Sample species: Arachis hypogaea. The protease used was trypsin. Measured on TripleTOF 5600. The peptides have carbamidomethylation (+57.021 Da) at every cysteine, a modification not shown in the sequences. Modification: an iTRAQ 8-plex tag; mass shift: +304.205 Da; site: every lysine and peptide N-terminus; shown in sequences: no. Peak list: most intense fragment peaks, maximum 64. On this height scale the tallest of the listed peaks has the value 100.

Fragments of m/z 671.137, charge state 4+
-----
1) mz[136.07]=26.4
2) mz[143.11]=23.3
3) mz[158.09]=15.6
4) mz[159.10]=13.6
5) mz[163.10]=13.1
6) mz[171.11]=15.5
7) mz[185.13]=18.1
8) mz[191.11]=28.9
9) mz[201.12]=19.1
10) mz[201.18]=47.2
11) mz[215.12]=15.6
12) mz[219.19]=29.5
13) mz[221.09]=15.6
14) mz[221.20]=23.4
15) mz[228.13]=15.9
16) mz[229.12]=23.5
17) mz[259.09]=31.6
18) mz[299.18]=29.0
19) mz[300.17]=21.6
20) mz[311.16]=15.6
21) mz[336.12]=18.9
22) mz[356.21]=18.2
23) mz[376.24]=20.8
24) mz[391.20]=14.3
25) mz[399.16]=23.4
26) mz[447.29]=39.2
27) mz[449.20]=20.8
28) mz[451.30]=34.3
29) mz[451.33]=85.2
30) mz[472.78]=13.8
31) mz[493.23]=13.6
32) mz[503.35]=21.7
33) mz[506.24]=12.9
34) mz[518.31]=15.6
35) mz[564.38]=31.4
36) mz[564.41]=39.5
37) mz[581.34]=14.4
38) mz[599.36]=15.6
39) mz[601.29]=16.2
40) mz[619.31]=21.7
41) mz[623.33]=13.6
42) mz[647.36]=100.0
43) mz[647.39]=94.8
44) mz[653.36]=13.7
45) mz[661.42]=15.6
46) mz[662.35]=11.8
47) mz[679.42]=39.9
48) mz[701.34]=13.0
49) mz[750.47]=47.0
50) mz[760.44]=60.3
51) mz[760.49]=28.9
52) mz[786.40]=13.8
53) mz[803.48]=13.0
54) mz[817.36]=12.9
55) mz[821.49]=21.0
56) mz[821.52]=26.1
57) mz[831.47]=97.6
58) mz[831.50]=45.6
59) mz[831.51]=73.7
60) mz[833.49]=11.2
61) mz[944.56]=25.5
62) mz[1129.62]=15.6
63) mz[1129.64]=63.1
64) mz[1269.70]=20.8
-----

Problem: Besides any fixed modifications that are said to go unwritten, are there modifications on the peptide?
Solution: Nope.

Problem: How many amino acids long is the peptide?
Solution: A total of 21 residues.

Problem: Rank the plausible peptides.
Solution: {"AAAELAINAIGLGYDLAADLK": "99%"}

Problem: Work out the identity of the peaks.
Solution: 228.13 (int(GLG)) | 336.12 (int(GYD)) | 376.24 (b_1) | 447.29 (b_2) | 449.20 (int(LGYD)) | 451.33 (y_1) | 564.41 (y_2) | 647.36 (b_4) | 661.42 (y_3-H2O) | 679.42 (y_3) | 750.47 (y_4) | 760.44 (b_5) | 803.48 (y_5-H2O) | 821.52 (y_5) | 831.50 (b_6) | 944.56 (b_7) | 1129.64 (b_9) | 1269.70 (y_9)